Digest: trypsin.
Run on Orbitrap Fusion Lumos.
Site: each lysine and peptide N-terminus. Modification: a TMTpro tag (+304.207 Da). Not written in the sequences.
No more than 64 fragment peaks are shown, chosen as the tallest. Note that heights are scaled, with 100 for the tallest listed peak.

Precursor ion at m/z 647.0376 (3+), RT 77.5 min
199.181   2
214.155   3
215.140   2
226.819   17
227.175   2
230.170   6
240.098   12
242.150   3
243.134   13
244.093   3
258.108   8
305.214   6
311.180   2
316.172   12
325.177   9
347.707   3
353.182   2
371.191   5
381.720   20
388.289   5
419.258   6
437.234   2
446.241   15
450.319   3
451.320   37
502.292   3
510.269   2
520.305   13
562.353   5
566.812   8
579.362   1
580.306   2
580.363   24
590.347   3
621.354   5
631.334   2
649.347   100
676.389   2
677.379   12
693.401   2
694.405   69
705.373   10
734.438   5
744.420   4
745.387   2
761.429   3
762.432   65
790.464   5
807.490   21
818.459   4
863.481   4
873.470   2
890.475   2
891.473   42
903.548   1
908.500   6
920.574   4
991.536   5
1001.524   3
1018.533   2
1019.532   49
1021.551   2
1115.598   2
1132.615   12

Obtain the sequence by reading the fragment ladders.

Since the precursor at m/z 647.0376 has charge 3+, its neutral mass is 1938.091 Da.

Take water plus a proton (19.018) as the start and read the y series from the C-terminus:
y1 451.320: +432.302 = K(+304.21)
y2 580.363: +129.043 = E
y3 694.405: +114.042 = N
y4 807.490: +113.085 = L/I
y5 920.574: +113.084 = L/I
What is left from the last y ion to MH+: 1018.52 = residues not identified by this step

b ladder (N-terminus first), start = proton (1.007):
b1 419.258: +418.251 = N with the terminal +304.21
b2 520.305: +101.047 = T
b3 649.347: +129.042 = E
b4 762.432: +113.085 = L/I
b5 891.473: +129.041 = E
b6 1019.532: +128.059 = Q
b7 1132.615: +113.083 = L/I

Matched to NTELEQLINEK, 1938.092 Da calc. Note that the steps do not separate L from I.

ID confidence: 99%
Annotation: 649.347 is b3, 694.405 is y3, 762.432 is b4, 1019.532 is b6, 891.473 is b5, 451.320 is y1, 580.363 is y2, 807.490 is y4, 243.134 is internal EL, 520.305 is b2, 1132.615 is b7, 240.098 is internal EQ-H2O, 677.379 is y3-NH3, 258.108 is internal EQ, 305.214 is tag ion, 419.258 is b1, 562.353 is y2-H2O, 790.464 is y4-NH3, 621.354 is a3, 371.191 is internal LEQ, 991.536 is a6, 734.438 is a4, 863.481 is a5, 744.420 is b4-H2O, 920.574 is y5, 242.150 is internal QL, 1001.524 is b6-H2O, 214.155 is internal QL-CO, 244.093 is internal NE, 502.292 is b2-H2O, 347.707 is y3 2+, 199.181 is internal LI-CO, 353.182 is internal LEQ-H2O, 676.389 is y3-H2O, 631.334 is b3-H2O, 227.175 is internal LI, 215.140 is internal EL-CO, 873.470 is b5-H2O, 1115.598 is b7-NH3, 903.548 is y5-NH3